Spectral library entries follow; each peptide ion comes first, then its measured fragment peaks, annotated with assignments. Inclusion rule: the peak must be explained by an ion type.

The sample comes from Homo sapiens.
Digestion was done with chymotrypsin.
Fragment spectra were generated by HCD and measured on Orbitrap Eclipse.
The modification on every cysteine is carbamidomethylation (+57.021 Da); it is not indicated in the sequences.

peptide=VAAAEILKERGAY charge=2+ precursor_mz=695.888
mz:136.075 int:12 (imm(Y))
mz:143.081 int:15 (int(AA))
mz:143.118 int:21 (a2)
mz:171.113 int:48 (b2)
mz:182.081 int:10 (y1)
mz:201.087 int:9 (int(AE))
mz:214.119 int:10 (int(AAA))
mz:242.150 int:48 (b3)
mz:272.124 int:17 (int(AAE))
mz:285.193 int:9 (a4)
mz:313.188 int:15 (b4)
mz:343.162 int:21 (int(AAAE))
mz:442.230 int:23 (b5)
mz:466.241 int:17 (y4)
mz:475.276 int:10 (y8++)
mz:555.312 int:9 (b6)
mz:575.317 int:23 (y10++)
mz:595.285 int:25 (y5)
mz:610.837 int:39 (y11++)
mz:646.355 int:32 (y12++)
mz:687.369 int:9 (precursor-NH3++)
mz:723.380 int:64 (y6)
mz:836.463 int:100 (y7)
mz:949.548 int:71 (y8)
mz:1078.588 int:58 (y9)
mz:1149.626 int:38 (y10)
mz:1220.663 int:43 (y11)
mz:1291.697 int:12 (y12)
Probability correct: 0.99